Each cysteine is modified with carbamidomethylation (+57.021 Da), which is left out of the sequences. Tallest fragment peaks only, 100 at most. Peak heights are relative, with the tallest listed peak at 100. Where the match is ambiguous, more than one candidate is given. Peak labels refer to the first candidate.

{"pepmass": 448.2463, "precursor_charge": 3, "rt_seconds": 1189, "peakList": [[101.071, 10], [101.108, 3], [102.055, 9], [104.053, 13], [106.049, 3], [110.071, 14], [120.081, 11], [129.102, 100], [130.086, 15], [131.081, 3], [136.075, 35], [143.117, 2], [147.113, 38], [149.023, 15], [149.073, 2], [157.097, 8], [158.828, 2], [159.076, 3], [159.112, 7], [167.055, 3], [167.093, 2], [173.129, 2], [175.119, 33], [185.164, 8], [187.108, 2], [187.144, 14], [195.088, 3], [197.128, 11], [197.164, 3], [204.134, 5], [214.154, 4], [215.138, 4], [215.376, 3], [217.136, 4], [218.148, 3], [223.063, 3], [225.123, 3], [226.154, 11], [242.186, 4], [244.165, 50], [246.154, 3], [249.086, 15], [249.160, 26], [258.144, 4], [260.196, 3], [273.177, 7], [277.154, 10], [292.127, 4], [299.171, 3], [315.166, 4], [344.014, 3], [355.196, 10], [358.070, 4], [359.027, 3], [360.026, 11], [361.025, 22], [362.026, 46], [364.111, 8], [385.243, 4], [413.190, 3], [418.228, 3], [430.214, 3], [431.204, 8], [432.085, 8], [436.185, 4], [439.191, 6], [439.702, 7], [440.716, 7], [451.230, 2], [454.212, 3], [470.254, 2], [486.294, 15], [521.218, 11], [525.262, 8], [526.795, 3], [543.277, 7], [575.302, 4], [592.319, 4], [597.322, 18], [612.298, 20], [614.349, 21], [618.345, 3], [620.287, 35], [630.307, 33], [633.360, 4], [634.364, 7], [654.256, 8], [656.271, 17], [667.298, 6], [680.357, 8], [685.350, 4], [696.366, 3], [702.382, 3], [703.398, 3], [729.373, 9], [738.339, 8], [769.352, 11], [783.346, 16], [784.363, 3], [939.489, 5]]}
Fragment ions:
147.11  y1 +K
244.17  y2 +P
187.11  y3^2 +E
486.29  y4 +I
614.35  y5 +Q
226.15  b2 +KP
543.28  b5 +TSE
630.31  b6 +S
729.37  b7 +V
129.10  y1-H2O
130.09  y1-NH3
355.20  y3-H2O
597.32  y5-NH3
525.26  b5-H2O
612.30  b6-H2O
101.11  a1
315.17  int(SVQ)
101.07  imm(Q)
102.06  imm(E)
Best hit: KPTSESVQIEPK
Match confidence: near certain
Mods: none; Bond coverage: 8 of 11; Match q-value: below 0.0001; Protein: CH-like domain-containing protein (100123853, A0A7M7G9Z5); Position in protein: 204-215; Order taken from the database: K1-P2, T3-E5

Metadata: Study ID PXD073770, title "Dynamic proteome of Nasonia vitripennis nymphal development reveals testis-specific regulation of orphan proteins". The sample originates from Nasonia vitripennis. The peptides come from proteins digested with trypsin. Recorded on Q Exactive HF.